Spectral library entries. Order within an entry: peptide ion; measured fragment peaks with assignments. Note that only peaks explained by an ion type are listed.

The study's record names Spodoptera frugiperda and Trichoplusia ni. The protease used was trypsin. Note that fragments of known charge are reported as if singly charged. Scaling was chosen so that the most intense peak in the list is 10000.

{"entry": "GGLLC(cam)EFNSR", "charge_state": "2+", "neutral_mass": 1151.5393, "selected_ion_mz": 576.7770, "data": {"925.42": [3008, "y7"],"812.34": [10000, "y6"],"795.31": [715, "y6-NH3"],"794.32": [591, "y6-H2O"],"652.31": [3601, "y5"],"634.29": [544, "y5-H2O"],"523.26": [2981, "y4"],"506.24": [357, "y4-NH3"],"437.15": [405, "internal C(cam)EF"],"403.17": [184, "internal LC(cam)E"],"376.19": [873, "y3"],"359.17": [787, "y3-NH3"],"349.15": [172, "internal FNS"],"341.22": [465, "b4"],"313.22": [541, "a4"],"290.08": [898, "internal C(cam)E"],"274.12": [637, "internal LC(cam)"],"262.15": [659, "y2"],"262.09": [353, "internal C(cam)E-CO"],"245.12": [349, "y2-NH3"],"228.13": [4985, "b3"],"227.18": [273, "internal LL"],"200.14": [872, "a3"],"199.18": [793, "internal LL-CO"],"175.12": [2413, "y1"],"171.11": [197, "internal GL"],"158.09": [720, "y1-NH3"],"143.12": [267, "internal GL-CO"],"133.04": [587, "imm. C(cam)"],"120.08": [1174, "imm. F"],"115.05": [195, "b2"],"112.09": [245, "imm. R-NH3"]}}
Match confidence: very high, 99%

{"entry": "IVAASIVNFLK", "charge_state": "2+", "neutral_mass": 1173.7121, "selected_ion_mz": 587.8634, "data": {"1061.63": [323, "y10"],"962.57": [3196, "y9"],"891.53": [1039, "y8"],"820.49": [1246, "y7"],"733.46": [513, "y6"],"620.38": [1533, "y5"],"521.31": [1647, "y4"],"504.28": [393, "y4-NH3"],"474.27": [215, "internal IVNF"],"442.27": [913, "b5"],"424.26": [853, "b5-H2O"],"407.27": [1110, "y3"],"375.20": [465, "internal NFL"],"361.19": [698, "internal VNF"],"343.20": [732, "internal AASI"],"329.18": [2076, "internal VAAS"],"284.20": [1353, "b3"],"262.12": [577, "internal NF"],"260.20": [3792, "y2"],"242.19": [553, "y2-H2O"],"242.15": [336, "internal VAA"],"234.12": [258, "internal NF-CO"],"230.11": [526, "internal AAS"],"214.12": [679, "internal VN"],"213.16": [4624, "b2"],"212.10": [465, "internal AAS-H2O"],"201.12": [1056, "internal SI"],"186.12": [439, "internal VN-CO"],"185.16": [10000, "a2"],"183.11": [219, "internal SI-H2O"],"173.13": [553, "internal SI-CO"],"171.11": [624, "internal VA"],"159.08": [271, "internal AS"],"147.11": [3184, "y1"],"143.12": [370, "internal VA-CO"],"143.08": [360, "internal AA"],"130.09": [1310, "y1-NH3"],"129.10": [2502, "y1-H2O"],"120.08": [4058, "imm. F"],"115.09": [487, "internal AA-CO"]}}
Match confidence: very high, 99%

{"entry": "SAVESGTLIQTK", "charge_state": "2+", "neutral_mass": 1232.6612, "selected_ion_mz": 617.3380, "data": {"1075.59": [1092, "y10"],"976.53": [5039, "y9"],"958.52": [3073, "y9-H2O"],"847.49": [7743, "y8"],"829.48": [840, "y8-H2O"],"760.45": [3436, "y7"],"703.44": [960, "y6"],"602.39": [1462, "y5"],"489.30": [4062, "y4"],"472.28": [1021, "y4-NH3"],"387.19": [1072, "b4"],"376.22": [4164, "y3"],"369.18": [1050, "b4-H2O"],"359.19": [5183, "y3-NH3"],"358.21": [3232, "y3-H2O"],"300.16": [789, "internal AVE"],"258.14": [6093, "b3"],"248.16": [2627, "y2"],"246.11": [681, "internal SGT"],"240.13": [754, "b3-H2O"],"159.08": [10000, "b2"],"147.11": [3984, "y1"],"131.08": [6886, "a2"],"130.09": [1978, "y1-NH3"],"129.10": [5903, "y1-H2O"]}}
Match confidence: very high, 99%

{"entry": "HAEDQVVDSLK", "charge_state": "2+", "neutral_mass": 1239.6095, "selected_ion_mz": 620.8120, "data": {"1103.56": [2062, "y10"],"1085.54": [145, "y10-H2O"],"1076.49": [145, "b10-H2O"],"1032.52": [1680, "y9"],"1014.52": [366, "y9-H2O"],"981.43": [700, "b9"],"963.42": [856, "b9-H2O"],"903.48": [545, "y8"],"894.39": [1058, "b8"],"788.45": [381, "y7"],"779.37": [994, "b7"],"771.43": [236, "y7-NH3"],"770.44": [125, "y7-H2O"],"680.30": [2922, "b6"],"662.29": [149, "b6-H2O"],"660.39": [353, "y6"],"652.30": [586, "a6"],"581.23": [1732, "b5"],"563.22": [174, "b5-H2O"],"561.33": [972, "y5"],"472.20": [488, "internal EDQV"],"462.26": [1171, "y4"],"453.17": [659, "b4"],"445.23": [126, "y4-NH3"],"442.23": [142, "internal DQVV"],"373.13": [456, "internal EDQ"],"355.13": [295, "internal EDQ-H2O"],"347.23": [1906, "y3"],"343.16": [272, "internal DQV"],"338.15": [429, "b3"],"320.14": [1206, "b3-H2O"],"302.13": [210, "internal VDS"],"291.12": [206, "b5^2+"],"284.13": [276, "internal VDS-H2O"],"260.20": [771, "y2"],"245.08": [132, "internal ED"],"244.09": [427, "internal DQ"],"242.19": [146, "y2-H2O"],"228.13": [168, "internal QV"],"215.10": [353, "internal VD"],"209.10": [5029, "b2"],"203.07": [160, "internal DS"],"201.12": [312, "internal SL"],"201.09": [176, "internal AE"],"200.14": [254, "internal QV-CO"],"183.11": [178, "internal SL-H2O"],"181.11": [2830, "a2"],"173.13": [549, "internal SL-CO"],"173.09": [192, "internal AE-CO"],"147.11": [3364, "y1"],"130.09": [2155, "y1-NH3"],"129.10": [2603, "y1-H2O"],"110.07": [10000, "imm. H"]}}
Match confidence: very high, 99%